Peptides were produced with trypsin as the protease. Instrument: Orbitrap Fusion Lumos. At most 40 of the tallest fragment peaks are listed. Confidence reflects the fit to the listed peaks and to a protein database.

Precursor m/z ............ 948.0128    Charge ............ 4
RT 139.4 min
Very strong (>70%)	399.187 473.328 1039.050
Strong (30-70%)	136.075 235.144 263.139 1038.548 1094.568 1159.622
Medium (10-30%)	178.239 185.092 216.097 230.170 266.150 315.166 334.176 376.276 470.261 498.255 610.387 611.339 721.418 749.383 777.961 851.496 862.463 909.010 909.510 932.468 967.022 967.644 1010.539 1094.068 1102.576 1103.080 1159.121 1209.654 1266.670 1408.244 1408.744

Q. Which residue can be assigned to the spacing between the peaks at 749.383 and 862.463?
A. Difference 113.080, in line with leucine or isoleucine (L/I) (residue mass 113.084).

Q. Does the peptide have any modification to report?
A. Yes: carbamidomethylation on C24, a TMT 6/10/11-plex tag on K27 and a TMT 6/10/11-plex tag on K30.

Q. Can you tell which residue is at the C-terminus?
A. Lysine, symbol K.

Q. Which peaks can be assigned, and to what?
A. 376.276 = y1; 473.328 = y2; 610.387 = y3; 967.644 = y4; 721.418 = y8^2; 777.961 = y9^2; 851.496 = y10^2; 909.010 = y11^2; 1038.548 = y14^2; 1102.576 = y15^2; 1159.121 = y16^2; 263.139 = b2; 334.176 = b3; 749.383 = b7; 862.463 = b8; 1094.068 = y15-17^2; 235.144 = a2; 185.092 = internal-PS; 216.097 = internal-SQ; 315.166 = internal-SQV; 399.187 = internal-PSVD; 498.255 = internal-PSVDV; 611.339 = internal-PSVDVL; 136.075 = imm(Y); 230.170 = whole tag; 909.510 = y11^2+i; 1039.050 = y14^2+i; 1094.568 = y15-17^2+i; 1103.080 = y15^2+i; 1159.622 = y16^2+i

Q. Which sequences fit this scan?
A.
1. YVATSQVLLPSVDVLQGSDDFLTC(cam)NVK(tmt)HPK(tmt) (prob. 99%)

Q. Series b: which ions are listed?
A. b2, b3, b7 and b8.